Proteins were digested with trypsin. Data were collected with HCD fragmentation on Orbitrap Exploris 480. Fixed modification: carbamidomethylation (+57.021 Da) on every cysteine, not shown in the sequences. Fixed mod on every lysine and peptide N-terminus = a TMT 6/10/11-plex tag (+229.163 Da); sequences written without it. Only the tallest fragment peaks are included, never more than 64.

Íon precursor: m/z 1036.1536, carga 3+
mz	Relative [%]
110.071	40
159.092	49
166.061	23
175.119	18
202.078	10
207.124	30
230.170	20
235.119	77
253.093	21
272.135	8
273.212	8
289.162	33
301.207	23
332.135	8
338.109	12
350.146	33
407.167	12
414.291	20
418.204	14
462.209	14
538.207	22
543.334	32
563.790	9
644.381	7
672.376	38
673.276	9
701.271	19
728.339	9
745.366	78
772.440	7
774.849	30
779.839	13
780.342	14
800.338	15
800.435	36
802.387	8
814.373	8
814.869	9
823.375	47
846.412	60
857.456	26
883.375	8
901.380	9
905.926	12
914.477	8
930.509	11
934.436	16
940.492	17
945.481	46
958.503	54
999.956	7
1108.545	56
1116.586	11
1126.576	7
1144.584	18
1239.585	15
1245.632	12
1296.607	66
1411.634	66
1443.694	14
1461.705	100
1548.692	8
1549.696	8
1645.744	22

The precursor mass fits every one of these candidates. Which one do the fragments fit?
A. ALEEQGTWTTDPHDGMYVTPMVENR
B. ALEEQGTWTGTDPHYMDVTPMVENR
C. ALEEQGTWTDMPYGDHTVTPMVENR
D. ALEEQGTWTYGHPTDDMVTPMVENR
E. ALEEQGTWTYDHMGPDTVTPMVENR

A. b and y ions matched: 27 for A, 15 for B, 15 for C, 15 for D and 15 for E.

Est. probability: 0.99
Peak assignments: 110.071 -> imm H; 159.092 -> imm W; 175.119 -> y1; 207.124 -> PH-28 internal; 230.170 -> whole tag; 235.119 -> PH internal; 253.093 -> HD internal; 272.135 -> y2-17; 273.212 -> a1; 289.162 -> y2; 301.207 -> b1; 350.146 -> DPH internal; 407.167 -> PHDG internal; 414.291 -> b2; 418.204 -> y3; 538.207 -> PHDGM internal; 543.334 -> b3; 644.381 -> a4; 672.376 -> b4; 701.271 -> PHDGMY internal; 728.339 -> y6-17; 745.366 -> y6; 772.440 -> a5; 774.849 -> y13^2+; 800.435 -> b5; 814.373 -> y14-18^2+; 814.869 -> y14-17^2+; 823.375 -> y14^2+; 846.412 -> y7; 857.456 -> b6; 905.926 -> b14^2+; 930.509 -> a7; 934.436 -> b15^2+; 940.492 -> b7-18; 945.481 -> y8; 958.503 -> b7; 999.956 -> b16^2+; 1108.545 -> y9; 1116.586 -> a8; 1126.576 -> b8-18; 1144.584 -> b8; 1239.585 -> y10; 1245.632 -> b9; 1296.607 -> y11; 1411.634 -> y12; 1443.694 -> b11-18; 1461.705 -> b11; 1548.692 -> y13; 1549.696 -> y13 13C; 1645.744 -> y14